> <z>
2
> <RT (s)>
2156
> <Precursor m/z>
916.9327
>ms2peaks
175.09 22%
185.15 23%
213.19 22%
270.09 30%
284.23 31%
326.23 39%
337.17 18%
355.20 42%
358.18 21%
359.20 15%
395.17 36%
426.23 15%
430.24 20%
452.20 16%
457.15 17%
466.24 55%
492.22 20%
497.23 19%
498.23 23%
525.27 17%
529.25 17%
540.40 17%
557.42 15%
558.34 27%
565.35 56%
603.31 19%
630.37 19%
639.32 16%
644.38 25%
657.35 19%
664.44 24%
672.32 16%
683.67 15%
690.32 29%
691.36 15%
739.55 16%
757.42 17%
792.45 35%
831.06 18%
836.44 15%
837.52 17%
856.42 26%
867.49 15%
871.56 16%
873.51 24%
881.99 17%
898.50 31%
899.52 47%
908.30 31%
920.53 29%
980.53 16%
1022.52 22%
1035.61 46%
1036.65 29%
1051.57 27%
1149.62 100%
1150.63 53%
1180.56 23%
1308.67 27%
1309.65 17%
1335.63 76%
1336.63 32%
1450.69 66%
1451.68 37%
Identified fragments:
ion	m/z
y1 +R	175.09
y3 +GY	395.17
y4 +A	466.24
y5 +V	565.35
y6 +V	664.44
y7 +Q	792.45
y8 +Q	920.53
y9 +D	1035.61
y10 +N	1149.62
y11 +W	1335.63
y12 +D	1450.69
y14++ +PL	831.06
b3 +DGP	270.09
b5 +LD	498.23
a4	355.20
p-H2O++	908.30
y9 isotope	1036.65
y10 isotope	1150.63
y11 isotope	1336.63
y12 isotope	1451.68
Top candidate: DGPLDWNDQQVVAGYR
Probability: 0.99
Elemental formula: C80H117N23O27
Precursor mass error: +1.0 ppm
Explained intensity: 48%
Cleavages seen: 13 of 15
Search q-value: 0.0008
Residues the ladder does not order: D1-G2, G14-Y15

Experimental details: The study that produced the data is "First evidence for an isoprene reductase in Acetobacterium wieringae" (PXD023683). Digestion protease: trypsin. The peptide ions were fragmented by HCD; the mass spectrometer was Orbitrap Fusion Lumos. Fragment m/z values are accurate only to about 0.5.